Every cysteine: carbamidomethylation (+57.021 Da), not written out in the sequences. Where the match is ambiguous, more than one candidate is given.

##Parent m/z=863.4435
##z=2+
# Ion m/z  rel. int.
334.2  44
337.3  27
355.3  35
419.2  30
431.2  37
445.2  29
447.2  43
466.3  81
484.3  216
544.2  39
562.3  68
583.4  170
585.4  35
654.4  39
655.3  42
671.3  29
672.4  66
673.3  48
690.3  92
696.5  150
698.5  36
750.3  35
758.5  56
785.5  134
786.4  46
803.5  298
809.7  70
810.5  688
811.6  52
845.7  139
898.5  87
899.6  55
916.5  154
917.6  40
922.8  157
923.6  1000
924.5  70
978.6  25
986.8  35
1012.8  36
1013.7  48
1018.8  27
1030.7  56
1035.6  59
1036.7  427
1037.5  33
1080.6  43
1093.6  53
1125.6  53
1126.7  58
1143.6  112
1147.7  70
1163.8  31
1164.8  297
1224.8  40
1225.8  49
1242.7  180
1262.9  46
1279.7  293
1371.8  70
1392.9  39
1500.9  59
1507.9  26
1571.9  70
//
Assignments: 355.3 y3 +EAK[Label:13C(6)15N(2)] | 484.3 y4 +E | 583.4 y5 +V | 696.5 y6 +L | 810.5 y7 +N | 923.6 y8 +L | 1036.7 y9 +I | 1164.8 y10 +Q | 1279.7 y11 +D | 1392.9 y12 +L | 1507.9 y13 +D | 334.2 b3 +MSD | 447.2 b4 +L | 562.3 b5 +D | 690.3 b6 +Q | 803.5 b7 +I | 916.5 b8 +L | 1030.7 b9 +N | 1143.6 b10 +L | 1242.7 b11 +V | 1371.8 b12 +E | 1500.9 b13 +E | 1571.9 b14 +A | 337.3 y3-H2O | 466.3 y4-H2O | 1018.8 y9-H2O | 1147.7 y10-NH3 | 672.4 b6-H2O | 785.5 b7-H2O | 898.5 b8-H2O | 1013.7 b9-NH3 | 1125.6 b10-H2O | 1126.7 b10-NH3 | 1224.8 b11-H2O | 1225.8 b11-NH3 | 419.2 a4 | 811.6 y7 iso1 | 917.6 b8 iso1 | 924.5 y8 iso1 | 1037.5 y9 iso1
Candidate: MSDLDQILNLVEEAK[Label:13C(6)15N(2)]
Estimated probability: 99%
PTMs: a heavy SILAC label on K15; Elemental formula: C67[13C]6H124N16[15N]2O27S; Theoretical neutral mass: 1724.8746 Da; Mass error: -1.2 ppm; Intensity explained: 82%; Protein's organism: Staphylococcus aureus; Residues the ladder does not order: M1-S2

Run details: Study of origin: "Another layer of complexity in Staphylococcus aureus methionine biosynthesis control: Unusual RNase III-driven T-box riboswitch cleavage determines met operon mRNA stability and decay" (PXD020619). Organism of origin: Staphylococcus aureus subsp. aureus str. Newman. Conditions of this sample: strain: Newman; material: cells; medium: chemically defined medium without methionine; treatment: methionine addition after methionine deprivation; dose: 10 mM methionine. For digestion, trypsin was used. Fragment tolerance: 0.5 m/z.